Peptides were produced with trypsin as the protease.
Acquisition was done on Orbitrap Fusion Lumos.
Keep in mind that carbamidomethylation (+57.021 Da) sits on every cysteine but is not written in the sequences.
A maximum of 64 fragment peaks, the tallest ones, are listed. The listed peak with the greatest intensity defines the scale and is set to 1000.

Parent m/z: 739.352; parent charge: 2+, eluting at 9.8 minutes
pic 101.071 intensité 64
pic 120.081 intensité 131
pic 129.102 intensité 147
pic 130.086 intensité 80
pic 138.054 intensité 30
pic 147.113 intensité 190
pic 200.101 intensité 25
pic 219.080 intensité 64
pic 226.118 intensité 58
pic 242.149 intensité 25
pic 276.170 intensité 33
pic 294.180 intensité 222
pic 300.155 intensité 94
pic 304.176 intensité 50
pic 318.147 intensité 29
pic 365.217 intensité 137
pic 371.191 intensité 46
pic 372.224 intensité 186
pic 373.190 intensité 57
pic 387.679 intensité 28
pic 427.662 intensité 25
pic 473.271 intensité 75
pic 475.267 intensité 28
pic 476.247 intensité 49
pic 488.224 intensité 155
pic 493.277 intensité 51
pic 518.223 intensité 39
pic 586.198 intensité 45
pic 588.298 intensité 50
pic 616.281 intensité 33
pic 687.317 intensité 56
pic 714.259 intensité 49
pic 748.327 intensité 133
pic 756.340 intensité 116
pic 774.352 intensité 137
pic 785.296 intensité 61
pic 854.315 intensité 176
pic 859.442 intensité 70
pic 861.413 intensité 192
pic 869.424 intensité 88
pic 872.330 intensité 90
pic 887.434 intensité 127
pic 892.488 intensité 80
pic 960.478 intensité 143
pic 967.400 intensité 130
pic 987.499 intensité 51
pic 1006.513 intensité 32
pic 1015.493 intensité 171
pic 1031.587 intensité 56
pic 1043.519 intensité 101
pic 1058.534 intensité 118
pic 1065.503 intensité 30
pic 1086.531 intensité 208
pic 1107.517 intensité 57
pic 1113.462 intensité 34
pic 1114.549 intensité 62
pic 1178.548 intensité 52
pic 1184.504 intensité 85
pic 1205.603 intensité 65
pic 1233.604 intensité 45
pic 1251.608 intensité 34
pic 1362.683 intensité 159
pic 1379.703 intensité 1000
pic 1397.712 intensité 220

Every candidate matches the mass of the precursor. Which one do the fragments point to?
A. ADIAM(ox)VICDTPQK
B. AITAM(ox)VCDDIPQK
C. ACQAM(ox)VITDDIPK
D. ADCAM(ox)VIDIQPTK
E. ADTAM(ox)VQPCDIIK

Answer: A
b and y ions with a match: 12 for A, 2 for B, 1 for C, 2 for D and 1 for E.

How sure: very strong
Peak identities: Imm-Q (101.07) | y1-18 (129.10) | y1-17 (130.09) | y1 (147.11) | b3 (300.16) | internal-AM(ox)V (318.15) | b4 (371.19) | y3 (372.22) | internal-VIC (373.19) | y4 (473.27) | b5 (518.22) | y5 (588.30) | y6 (748.33) | y7 (861.41) | y8 (960.48) | y9-64 (1043.52) | y9 (1107.52) | y10-64 (1114.55) | y10 (1178.55)